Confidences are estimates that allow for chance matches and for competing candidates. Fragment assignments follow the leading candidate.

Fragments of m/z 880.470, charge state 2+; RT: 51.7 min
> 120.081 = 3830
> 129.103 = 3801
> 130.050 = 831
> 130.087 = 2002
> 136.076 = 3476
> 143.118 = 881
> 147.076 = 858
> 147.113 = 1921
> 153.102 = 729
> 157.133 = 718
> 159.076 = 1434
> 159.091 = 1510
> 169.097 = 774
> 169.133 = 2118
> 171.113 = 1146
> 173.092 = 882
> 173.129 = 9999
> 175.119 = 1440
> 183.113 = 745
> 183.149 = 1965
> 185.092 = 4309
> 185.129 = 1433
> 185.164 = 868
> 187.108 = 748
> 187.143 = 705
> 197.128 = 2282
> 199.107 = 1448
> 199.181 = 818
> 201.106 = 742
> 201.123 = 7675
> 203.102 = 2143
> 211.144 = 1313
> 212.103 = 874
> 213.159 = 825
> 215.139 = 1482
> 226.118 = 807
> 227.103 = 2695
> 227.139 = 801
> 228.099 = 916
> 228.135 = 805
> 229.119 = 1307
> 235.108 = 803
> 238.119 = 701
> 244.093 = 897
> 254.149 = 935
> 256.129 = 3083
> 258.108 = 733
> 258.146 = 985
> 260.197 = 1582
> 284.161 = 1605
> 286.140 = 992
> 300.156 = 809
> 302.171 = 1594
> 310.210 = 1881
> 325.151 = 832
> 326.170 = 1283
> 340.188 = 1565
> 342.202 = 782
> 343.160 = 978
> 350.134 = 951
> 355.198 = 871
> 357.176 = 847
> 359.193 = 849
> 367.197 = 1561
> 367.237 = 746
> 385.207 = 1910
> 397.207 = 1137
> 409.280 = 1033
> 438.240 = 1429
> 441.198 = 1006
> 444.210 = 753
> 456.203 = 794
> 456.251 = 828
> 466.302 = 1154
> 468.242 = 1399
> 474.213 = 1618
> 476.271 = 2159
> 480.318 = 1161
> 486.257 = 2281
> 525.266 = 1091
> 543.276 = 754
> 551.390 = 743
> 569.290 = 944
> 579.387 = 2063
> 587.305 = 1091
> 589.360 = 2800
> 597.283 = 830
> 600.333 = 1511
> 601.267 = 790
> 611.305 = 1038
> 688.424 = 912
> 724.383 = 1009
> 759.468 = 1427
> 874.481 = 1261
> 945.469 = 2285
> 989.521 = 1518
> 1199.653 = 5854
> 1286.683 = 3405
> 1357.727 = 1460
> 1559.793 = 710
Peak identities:
y1-H2O+ 129.103
y1-NH3+ 130.087
y1+ 147.113
a2+ 173.129
b2-H2O+ 183.113
b2+ 201.123
ASP-H2O internal 238.119
ASP internal 256.129
y2+ 260.197
b3-H2O+ 284.161
DAV internal 286.140
b3+ 302.171
PLD internal 326.170
TASP internal 357.176
b4-H2O+ 385.207
PLDD internal 441.198
y4+ 476.271
y9-H2O++ 486.257
b6-H2O+ 543.276
y5+ 589.360
y11++ 600.333
PLDDAV internal 611.305
y6+ 688.424
y7+ 759.468
y8+ 874.481
y9+ 989.521
y11+ 1199.653
y12+ 1286.683
y13+ 1357.727
Proposed sequence: TVTTASPLDDAVLSELK (confidence 0.99)
Modifications: none | Chemical formula: C76H130N18O29 | Theoretical neutral mass: 1758.9251 Da | Cleavages seen: 13 of 16 | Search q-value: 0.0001 | Precursor neutral mass: 1758.925 Da | Stretches of unproven order: T1-V2, P7-L8, S14-E15

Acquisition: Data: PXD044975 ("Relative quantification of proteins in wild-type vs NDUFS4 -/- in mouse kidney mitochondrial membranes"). The specimen is from Mus musculus. The sample: material: kidney mitochondrial membranes; genotype: Ndufs4 knockout (-/-); health: Leigh syndrome model; time: age 4-5 weeks. Digestion enzyme: trypsin. Instrument: Q Exactive HF (fragmentation by HCD).